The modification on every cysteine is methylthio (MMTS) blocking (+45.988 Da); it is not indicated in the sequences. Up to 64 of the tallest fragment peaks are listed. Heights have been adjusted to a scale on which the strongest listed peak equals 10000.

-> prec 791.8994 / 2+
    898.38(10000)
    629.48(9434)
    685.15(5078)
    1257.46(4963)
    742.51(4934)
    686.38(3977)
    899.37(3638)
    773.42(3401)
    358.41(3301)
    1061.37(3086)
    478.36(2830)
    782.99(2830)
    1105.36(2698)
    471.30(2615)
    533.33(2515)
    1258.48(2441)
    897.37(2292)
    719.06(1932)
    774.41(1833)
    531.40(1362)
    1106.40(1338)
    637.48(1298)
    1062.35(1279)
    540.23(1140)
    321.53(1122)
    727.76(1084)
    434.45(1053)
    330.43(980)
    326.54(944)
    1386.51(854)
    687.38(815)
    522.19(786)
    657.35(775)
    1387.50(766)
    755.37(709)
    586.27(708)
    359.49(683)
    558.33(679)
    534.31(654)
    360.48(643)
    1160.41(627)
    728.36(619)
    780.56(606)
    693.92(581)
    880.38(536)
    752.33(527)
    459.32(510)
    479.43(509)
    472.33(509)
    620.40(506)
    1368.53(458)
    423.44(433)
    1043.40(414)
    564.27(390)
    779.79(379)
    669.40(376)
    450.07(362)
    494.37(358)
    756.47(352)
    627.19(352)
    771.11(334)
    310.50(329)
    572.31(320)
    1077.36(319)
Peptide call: VPEPVYPDAHPAYK 99%
Modified residues: none
Protein: Cuticular protein (BEMITA_LOCUS4203, A0A9P0G1F7)
Protein positions: 37-50
Neutral mass: 1581.784 Da
Stretches of unproven order: P7-D8, A9-H10, P11-A12
Ions assigned: 898.38 -> y8 | 629.48 -> y11++ | 685.15 -> b6 | 1257.46 -> y11 | 742.51 -> y13++ | 899.37 -> y8 iso1 | 1061.37 -> y9 | 478.36 -> y4 | 782.99 -> precursor-H2O++ | 1105.36 -> b10 | 1258.48 -> y11 iso1 | 897.37 -> b8 | 719.06 -> b13++ | 531.40 -> y9++ | 1106.40 -> b10 iso1 | 637.48 -> b12++ | 1062.35 -> y9 iso1 | 1386.51 -> y12 | 522.19 -> b5 | 657.35 -> a6 | 1387.50 -> y12 iso1 | 1160.41 -> y10 | 693.92 -> y12++ | 880.38 -> y8-H2O | 479.43 -> y4 iso1 | 1368.53 -> y12-H2O | 1043.40 -> y9-H2O | 494.37 -> a5 | 1077.36 -> a10

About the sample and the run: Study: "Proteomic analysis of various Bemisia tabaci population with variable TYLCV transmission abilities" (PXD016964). The sample comes from Bemisia tabaci. Conditions of this sample: material: whole adult insects; medium: cotton seedlings. The peptides come from proteins digested with trypsin. The mass spectrometer used for acquisition was LTQ Orbitrap Velos. The fragment scans are low resolution (about ±0.5 m/z).